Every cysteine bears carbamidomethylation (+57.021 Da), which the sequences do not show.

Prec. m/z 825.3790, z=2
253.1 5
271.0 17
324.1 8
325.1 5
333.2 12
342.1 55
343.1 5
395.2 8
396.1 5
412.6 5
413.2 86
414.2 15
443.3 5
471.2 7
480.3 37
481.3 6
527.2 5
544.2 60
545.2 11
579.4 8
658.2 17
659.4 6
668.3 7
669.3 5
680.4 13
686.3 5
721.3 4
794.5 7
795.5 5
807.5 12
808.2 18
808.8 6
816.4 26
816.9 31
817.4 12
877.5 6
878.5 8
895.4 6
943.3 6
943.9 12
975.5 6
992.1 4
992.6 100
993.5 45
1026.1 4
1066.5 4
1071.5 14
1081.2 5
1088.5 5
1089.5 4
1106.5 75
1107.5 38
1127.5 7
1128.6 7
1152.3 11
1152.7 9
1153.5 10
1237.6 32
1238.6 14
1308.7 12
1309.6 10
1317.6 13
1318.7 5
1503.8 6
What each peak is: 253.1 b2-18, 271.0 b2, 324.1 b3-18, 333.2 y3, 342.1 b3, 395.2 b4-18, 413.2 b4, 414.2 b4 iso1, 480.3 y4, 481.3 y4 iso1, 527.2 b5-17, 544.2 b5, 545.2 b5 iso1, 579.4 y5, 658.2 b6, 659.4 b6 iso1, 680.4 y6, 794.5 y7, 816.4 prec-18^2, 877.5 y8-18, 878.5 y8-17, 895.4 y8, 975.5 y9-17, 992.6 y9, 993.5 y9 iso1, 1071.5 b10, 1088.5 y10-18, 1106.5 y10, 1107.5 y10 iso1, 1152.7 b11-18, 1237.6 y11, 1238.6 y11 iso1, 1308.7 y12, 1309.6 y12 iso1, 1317.6 b12, 1318.7 b12 iso1, 1503.8 b14
Match: (fo)-NQAAMNPTNTVFDAK (85%)
Mods: formylation on the N-terminus | Elemental formula: C69H108N20O25S | Matched intensity: 79% | Bonds covered: 12 of 14 | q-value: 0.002 | Measured neutral mass: 1648.743 Da | Order taken from the database: N1-Q2, D13-A14

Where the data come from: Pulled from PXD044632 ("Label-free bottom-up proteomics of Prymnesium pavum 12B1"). The sample material stems from Prymnesium parvum. Proteolytic enzyme: trypsin. MS instrument: Orbitrap Fusion | fragmentation: CID. Fragment tolerance: 0.5 m/z.